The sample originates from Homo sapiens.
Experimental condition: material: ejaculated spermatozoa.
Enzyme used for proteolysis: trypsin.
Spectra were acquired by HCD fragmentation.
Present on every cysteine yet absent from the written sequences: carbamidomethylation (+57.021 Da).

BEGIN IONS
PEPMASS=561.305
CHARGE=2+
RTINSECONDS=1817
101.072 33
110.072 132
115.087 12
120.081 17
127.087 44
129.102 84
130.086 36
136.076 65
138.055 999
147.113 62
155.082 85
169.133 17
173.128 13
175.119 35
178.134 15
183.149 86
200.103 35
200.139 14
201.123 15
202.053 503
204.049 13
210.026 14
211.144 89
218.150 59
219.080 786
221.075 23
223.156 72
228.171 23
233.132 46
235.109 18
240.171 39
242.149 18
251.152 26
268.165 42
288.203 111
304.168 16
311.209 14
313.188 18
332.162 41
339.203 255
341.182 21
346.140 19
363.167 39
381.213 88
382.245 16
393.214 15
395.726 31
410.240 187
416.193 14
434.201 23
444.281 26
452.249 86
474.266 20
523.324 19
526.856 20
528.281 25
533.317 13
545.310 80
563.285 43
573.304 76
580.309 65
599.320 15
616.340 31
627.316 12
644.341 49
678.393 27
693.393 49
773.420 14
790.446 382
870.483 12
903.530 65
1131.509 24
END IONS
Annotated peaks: 101.072 = imm(Q); 129.102 = y1-H2O+; 130.086 = y1-NH3+; 136.076 = imm(Y); 147.113 = y1+; 155.082 = b2-CH4SO+; 200.139 = y2-H2O+; 201.123 = y2-NH3+; 218.150 = y2+; 219.080 = b2+; 268.165 = b3-CH4SO+; 304.168 = a3+; 313.188 = internal LQA; 332.162 = b3+; 339.203 = internal PLQ; 363.167 = internal QAY; 381.213 = y3+; 395.726 = y7++; 410.240 = internal PLQA; 434.201 = internal QAYA; 452.249 = y4+; 563.285 = y5-NH3+; 573.304 = internal PLQAY; 580.309 = y5+; 644.341 = internal PLQAYA; 693.393 = y6+; 773.420 = y7-NH3+; 790.446 = y7+; 903.530 = y8+
Suggested sequence: AM[Oxidation]IPLQAYAK, probability 99%
Modified residues: oxidation on M2; Bonds covered: 8 of 9; From protein: Dynein axonemal heavy chain 1 (DNAH1, Q9P2D7); Residues: 740-749; Neutral mass: 1120.595 Da; Order not shown by the fragments: A1-M2